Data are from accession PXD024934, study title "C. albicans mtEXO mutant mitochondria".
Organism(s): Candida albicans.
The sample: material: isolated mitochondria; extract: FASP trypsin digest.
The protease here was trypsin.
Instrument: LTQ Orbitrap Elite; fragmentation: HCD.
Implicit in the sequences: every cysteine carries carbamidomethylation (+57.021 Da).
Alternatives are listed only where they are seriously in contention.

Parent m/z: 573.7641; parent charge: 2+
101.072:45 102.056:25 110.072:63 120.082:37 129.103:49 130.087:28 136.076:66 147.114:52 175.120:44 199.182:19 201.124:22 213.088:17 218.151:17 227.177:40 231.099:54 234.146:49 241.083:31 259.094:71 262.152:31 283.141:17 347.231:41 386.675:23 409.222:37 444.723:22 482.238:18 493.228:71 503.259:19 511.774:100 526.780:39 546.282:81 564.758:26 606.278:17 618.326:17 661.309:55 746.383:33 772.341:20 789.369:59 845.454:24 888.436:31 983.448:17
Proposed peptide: EEVQDHFSR
Confidence: 99%
PTMs: none
Monoisotopic mass: 1145.5102 Da
Explained intensity: 49%
Bond coverage: 7 of 8
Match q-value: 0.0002
Source protein: mRNA-binding protein (NPL3, A0A1D8PFV4)
Organism: Candida albicans
Measured neutral mass: 1145.514 Da
Residues the ladder does not order: none
Interpreted peaks:
101.072 45 imm Q
102.056 25 a1
110.072 63 imm H
120.082 37 imm F
129.103 49 none
130.087 28 none
136.076 66 none
147.114 52 none
175.120 44 y1
199.182 19 none
201.124 22 none
213.088 17 none
218.151 17 none
227.177 40 none
231.099 54 a2
234.146 49 none
241.083 31 b2-18
259.094 71 b2
262.152 31 y2
283.141 17 none
347.231 41 none
386.675 23 y6-17^2+
409.222 37 y3
444.723 22 y7^2+
482.238 18 none
493.228 71 none
503.259 19 none
511.774 100 none
526.780 39 none
546.282 81 y4
564.758 26 p-18^2+
606.278 17 none
618.326 17 none
661.309 55 y5
746.383 33 none
772.341 20 y6-17
789.369 59 y6
845.454 24 none
888.436 31 y7
983.448 17 none